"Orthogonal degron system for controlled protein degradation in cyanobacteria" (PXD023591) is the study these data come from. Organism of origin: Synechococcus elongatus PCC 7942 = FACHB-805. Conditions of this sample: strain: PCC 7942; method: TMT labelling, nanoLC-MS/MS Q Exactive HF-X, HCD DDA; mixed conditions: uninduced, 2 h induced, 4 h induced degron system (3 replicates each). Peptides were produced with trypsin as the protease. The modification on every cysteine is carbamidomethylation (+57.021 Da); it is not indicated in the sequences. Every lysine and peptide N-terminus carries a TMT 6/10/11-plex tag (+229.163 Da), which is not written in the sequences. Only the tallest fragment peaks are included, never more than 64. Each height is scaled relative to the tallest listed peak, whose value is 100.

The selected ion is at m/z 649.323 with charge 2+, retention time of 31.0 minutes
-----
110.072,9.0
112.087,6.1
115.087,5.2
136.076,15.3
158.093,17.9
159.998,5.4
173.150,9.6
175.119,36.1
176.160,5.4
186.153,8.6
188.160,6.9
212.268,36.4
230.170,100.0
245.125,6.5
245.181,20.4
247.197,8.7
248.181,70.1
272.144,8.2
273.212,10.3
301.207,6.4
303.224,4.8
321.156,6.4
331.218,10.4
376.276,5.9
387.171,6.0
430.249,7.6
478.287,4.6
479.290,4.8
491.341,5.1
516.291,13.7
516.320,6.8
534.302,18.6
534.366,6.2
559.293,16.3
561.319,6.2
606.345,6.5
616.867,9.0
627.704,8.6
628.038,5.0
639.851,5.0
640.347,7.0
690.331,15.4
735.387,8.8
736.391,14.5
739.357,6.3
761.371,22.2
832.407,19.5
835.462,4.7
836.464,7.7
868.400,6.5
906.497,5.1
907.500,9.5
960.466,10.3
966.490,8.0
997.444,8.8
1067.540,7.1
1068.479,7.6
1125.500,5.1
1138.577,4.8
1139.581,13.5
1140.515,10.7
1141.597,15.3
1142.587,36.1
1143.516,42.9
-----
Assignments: y1 = 175.119, y6 = 739.357, y7 = 868.400, y8 = 997.444, b1 = 301.207, b2 = 430.249, b3 = 559.293, b4 = 690.331, b5 = 761.371, b6 = 832.407, b7 = 960.466, y1-NH3 = 158.093, y2-NH3 = 321.156, a1 = 273.212, immonium R-NH3 = 112.087, immonium Y = 136.076, intact tag = 230.170
Potential peptides:
#1 AEEMAAQYR - firm, 99%
Chemical formula: C52[13C]4H89N14[15N]O18S
Share of listed intensity explained: 37%
Backbone bonds with an ion: 8 of 8
Precursor neutral mass: 1296.631 Da